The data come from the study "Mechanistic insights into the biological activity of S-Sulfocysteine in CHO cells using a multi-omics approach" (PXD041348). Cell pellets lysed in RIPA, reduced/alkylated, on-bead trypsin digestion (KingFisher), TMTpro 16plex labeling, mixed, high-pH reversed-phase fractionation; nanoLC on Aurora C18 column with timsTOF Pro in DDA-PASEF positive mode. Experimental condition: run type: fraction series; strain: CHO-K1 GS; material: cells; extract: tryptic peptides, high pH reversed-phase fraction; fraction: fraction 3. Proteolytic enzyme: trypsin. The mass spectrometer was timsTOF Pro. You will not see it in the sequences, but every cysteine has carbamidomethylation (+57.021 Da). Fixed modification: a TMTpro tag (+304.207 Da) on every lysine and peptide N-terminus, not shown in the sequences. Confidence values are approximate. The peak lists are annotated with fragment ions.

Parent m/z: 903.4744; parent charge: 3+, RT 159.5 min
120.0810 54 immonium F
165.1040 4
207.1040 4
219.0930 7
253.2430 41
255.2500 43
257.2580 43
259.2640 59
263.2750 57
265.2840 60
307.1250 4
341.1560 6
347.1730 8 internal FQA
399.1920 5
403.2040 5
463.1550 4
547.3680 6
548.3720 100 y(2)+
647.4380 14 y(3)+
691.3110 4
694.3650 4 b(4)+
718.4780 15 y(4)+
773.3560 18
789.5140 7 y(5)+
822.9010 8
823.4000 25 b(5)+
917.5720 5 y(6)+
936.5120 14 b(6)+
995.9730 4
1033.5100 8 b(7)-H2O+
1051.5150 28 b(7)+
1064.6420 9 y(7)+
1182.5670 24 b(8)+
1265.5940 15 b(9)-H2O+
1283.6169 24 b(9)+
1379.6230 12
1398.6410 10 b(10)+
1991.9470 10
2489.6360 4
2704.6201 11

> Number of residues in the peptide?
The peptide has 19 residues.

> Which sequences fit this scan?
SNSTELDMTDFVFQAAVPK
Posterior probability: 99%

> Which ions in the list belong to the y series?
y2, y3, y4, y5, y6 and y7.

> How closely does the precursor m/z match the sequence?
The error is -0.4 ppm, given a calculated m/z of 903.4747.

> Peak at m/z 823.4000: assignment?
m/z 823.4000 is identified as b(5)+, representing the first 5 residues (SNSTE), charge 1+.

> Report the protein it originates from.
AP-1 complex subunit gamma (Ap1g1, A0A8C2MXJ3), residues 741 to 759.